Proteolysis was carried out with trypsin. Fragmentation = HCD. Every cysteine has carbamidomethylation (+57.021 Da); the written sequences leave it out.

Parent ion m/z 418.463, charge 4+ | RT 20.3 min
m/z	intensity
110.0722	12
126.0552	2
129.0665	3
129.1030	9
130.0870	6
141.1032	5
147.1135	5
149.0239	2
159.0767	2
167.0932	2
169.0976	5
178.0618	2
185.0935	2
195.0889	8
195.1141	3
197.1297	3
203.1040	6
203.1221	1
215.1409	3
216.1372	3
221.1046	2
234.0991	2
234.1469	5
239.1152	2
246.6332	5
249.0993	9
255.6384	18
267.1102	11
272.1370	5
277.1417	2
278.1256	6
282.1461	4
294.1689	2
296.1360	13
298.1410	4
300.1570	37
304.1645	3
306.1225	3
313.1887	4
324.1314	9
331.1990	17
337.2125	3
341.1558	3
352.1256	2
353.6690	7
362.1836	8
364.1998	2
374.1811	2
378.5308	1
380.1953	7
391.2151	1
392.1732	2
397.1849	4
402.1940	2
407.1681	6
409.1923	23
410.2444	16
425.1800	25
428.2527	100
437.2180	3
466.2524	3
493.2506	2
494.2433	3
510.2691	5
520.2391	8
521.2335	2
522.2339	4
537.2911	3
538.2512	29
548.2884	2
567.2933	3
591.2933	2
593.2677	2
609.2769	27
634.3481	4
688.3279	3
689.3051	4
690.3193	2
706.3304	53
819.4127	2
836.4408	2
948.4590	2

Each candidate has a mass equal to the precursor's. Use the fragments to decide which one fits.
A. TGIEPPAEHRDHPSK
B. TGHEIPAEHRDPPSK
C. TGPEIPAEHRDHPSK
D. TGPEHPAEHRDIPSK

Pick B, TGHEIPAEHRDPPSK. How many b and y ions match? 4 for A, 10 for B, 4 for C and 6 for D.

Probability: 0.99
Annotation: 110.0722 = Imm-H, 129.1030 = y_1-H2O, 130.0870 = y_1-NH3, 141.1032 = internal-PA-CO, 147.1135 = y_1, 159.0767 = b_2, 167.0932 = internal-GH-CO, 169.0976 = internal-PA, 185.0935 = internal-PS, 195.0889 = internal-GH, 195.1141 = internal-PP, 216.1372 = y_2-H2O, 234.1469 = y_2, 239.1152 = internal-HE-CO, 249.0993 = internal-HE-H2O, 267.1102 = internal-HE, 272.1370 = internal-RD, 278.1256 = b_3-H2O, 282.1461 = internal-PPS, 294.1689 = internal-HR, 296.1360 = b_3, 298.1410 = internal-PAE, 306.1225 = internal-GHE-H2O, 313.1887 = y_3-H2O, 324.1314 = internal-GHE, 331.1990 = y_3, 362.1836 = internal-HEI-H2O, 378.5308 = y_10³⁺, 380.1953 = internal-HEI, 397.1849 = a_4, 407.1681 = b_4-H2O, 409.1923 = b_8-H2O²⁺, 410.2444 = y_4-H2O, 425.1800 = b_4, 428.2527 = y_4, 437.2180 = internal-GHEI, 567.2933 = y_10²⁺, 706.3304 = internal-PAEHRD, 819.4127 = y_7-NH3, 836.4408 = y_7, 948.4590 = y_8-NH3